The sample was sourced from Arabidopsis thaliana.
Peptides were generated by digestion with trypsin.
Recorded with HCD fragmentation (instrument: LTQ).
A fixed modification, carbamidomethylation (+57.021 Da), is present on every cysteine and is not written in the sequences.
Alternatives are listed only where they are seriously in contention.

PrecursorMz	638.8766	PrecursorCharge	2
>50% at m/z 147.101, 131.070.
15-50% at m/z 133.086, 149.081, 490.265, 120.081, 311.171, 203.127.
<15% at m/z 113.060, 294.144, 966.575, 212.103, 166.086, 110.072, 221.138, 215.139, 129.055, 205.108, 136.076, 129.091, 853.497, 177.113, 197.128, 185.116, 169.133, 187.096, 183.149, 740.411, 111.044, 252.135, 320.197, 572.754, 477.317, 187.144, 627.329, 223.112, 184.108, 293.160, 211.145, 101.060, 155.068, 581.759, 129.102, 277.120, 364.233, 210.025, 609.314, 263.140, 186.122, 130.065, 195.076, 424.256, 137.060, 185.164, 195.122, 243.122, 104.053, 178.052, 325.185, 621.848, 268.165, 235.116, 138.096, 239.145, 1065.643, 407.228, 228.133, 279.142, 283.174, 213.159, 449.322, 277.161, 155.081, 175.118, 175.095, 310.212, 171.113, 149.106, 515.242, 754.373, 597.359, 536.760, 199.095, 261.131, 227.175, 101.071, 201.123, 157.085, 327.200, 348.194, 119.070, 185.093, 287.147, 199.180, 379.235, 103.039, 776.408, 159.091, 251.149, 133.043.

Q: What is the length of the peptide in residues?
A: Peptide length = 12 residues.

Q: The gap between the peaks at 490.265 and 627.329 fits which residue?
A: Observed 137.064, residue mass 137.059, matched to histidine (H).

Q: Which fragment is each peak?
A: 166.086 y1+; 490.265 y5+; 627.329 y6+; 740.411 y7+; 853.497 y8+; 966.575 y9+; 1065.643 y10+; 212.103 b2+; 311.171 b3+; 424.256 b4+; 195.076 b2-NH3+; 293.160 b3-H2O+; 294.144 b3-NH3+; 407.228 b4-NH3+; 184.108 a2+; 283.174 a3+; 228.133 int(LGG); 268.165 int(PLG); 310.212 int(PVL); 325.185 int(PLGG); 364.233 int(LLH); 477.317 int(LLLH); 110.072 immonium H; 120.081 immonium F

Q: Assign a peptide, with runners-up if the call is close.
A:
1) NPVLLLHPLGGF [0.99]

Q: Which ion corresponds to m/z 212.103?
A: m/z 212.103 = b2+; the first 2 residues (NP), charge 1+.

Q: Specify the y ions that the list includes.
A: y1, y5, y6, y7, y8, y9 and y10.

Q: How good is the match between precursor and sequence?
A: Compared with the calculated m/z (638.8742), the error amounts to +3.7 ppm.

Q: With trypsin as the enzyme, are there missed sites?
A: Missed cleavages: none.